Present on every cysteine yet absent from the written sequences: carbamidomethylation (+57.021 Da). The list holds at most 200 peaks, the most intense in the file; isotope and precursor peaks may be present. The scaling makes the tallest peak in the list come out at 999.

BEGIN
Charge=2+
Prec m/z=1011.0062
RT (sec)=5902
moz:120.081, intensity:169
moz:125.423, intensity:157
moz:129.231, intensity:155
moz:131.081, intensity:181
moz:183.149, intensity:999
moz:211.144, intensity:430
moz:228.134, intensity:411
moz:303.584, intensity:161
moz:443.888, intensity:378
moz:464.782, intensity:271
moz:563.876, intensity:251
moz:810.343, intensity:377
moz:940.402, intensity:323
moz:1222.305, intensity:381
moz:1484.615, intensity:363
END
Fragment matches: 810.343 -> y7, 228.134 -> b2
Proposed sequence: LNPLVDMMALICGMDSLK
Certainty: weak, 60%
Measured neutral mass: 2019.998 Da

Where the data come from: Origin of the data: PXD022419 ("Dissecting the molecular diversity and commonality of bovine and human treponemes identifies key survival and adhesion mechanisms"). Sample conditions: material: cell pellet. Proteins were digested with trypsin. Recorded on Q Exactive.